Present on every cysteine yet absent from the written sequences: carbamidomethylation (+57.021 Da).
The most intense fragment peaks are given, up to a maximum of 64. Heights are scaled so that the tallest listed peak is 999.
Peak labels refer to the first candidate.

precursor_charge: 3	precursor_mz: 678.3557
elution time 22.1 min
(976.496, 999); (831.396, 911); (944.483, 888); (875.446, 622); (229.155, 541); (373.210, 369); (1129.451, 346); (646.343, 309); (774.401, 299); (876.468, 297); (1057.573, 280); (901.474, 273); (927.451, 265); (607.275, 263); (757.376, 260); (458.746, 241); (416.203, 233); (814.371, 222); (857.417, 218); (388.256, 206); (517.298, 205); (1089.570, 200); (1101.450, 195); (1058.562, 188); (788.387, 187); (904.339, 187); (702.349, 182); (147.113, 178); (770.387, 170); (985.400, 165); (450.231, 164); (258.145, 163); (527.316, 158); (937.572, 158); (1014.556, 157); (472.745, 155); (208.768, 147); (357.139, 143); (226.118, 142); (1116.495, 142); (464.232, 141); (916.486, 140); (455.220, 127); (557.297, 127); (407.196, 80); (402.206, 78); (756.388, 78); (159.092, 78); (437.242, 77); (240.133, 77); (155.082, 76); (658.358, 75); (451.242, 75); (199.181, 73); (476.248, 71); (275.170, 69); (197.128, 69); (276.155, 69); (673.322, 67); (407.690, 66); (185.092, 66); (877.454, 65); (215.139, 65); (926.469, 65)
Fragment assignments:
- y1, 147.113
- y2, 275.170
- y3, 388.256
- y4, 517.298
- y5, 646.343
- y6, 774.401
- y7, 875.446
- y8, 976.496
- y9, 1089.570
- b4, 402.206
- b6, 702.349
- b7, 831.396
- b7^2, 416.203
- b8, 944.483
- b8^2, 472.745
- b9, 1057.573
- y2-17, 258.145
- y6-18, 756.388
- y6-17, 757.376
- b7-17, 814.371
- b7-18^2, 407.196
- b7-17^2, 407.690
- b8-18, 926.469
- b8-17, 927.451
- b8-17^2, 464.232
- a8, 916.486
- internal LT-18, 197.128
- internal LT, 215.139
Candidate: SGTRK(+43.01)EELLTTQEELQK - 0.85; alternatively something unlisted - 0.15
Monoisotopic mass: 2032.0437 Da; Explained intensity: 55%; Bonds covered: 12 of 16; Measured neutral mass: 2032.045 Da; Stretches of unproven order: S1-R4, K5-E6

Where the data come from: The peptides come from proteins digested with trypsin. The instrument was Q Exactive, and the fragmentation method was HCD.